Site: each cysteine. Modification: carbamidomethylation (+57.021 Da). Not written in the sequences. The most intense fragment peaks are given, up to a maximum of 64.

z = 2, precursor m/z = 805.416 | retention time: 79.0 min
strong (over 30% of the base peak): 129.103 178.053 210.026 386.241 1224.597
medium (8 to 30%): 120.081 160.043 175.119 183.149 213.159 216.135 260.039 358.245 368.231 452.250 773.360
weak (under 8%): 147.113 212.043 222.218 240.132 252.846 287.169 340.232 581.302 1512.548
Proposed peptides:
1. KSAVPAATMATEFSAK (high, 90%)
Mods: none; Elemental formula: C70H116N18O23S; Calculated monoisotopic mass: 1608.8181 Da; Source protein: DNA photolyase, putative (LtaPh_0903600, A0A640K9A1); Location: 1059-1074; Species: Leishmania tarentolae; Measured neutral mass: 1608.817 Da
Ion assignments: 1224.597 y(12), 386.241 b(4), 129.103 y(1)-H2O, 358.245 a(4), 120.081 F immonium, 368.231 b(4)-H2O, 452.250 y(4), 216.135 b(2), 147.113 y(1), 287.169 b(3), 581.302 y(5)

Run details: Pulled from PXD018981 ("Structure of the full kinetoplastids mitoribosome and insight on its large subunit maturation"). The study covers Leishmania tarentolae and Trypanosoma cruzi cruzi. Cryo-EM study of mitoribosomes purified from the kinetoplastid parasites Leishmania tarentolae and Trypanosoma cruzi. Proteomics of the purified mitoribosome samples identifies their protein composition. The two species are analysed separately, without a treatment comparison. Digested with trypsin. Instrument = Q Exactive; fragmentation = HCD.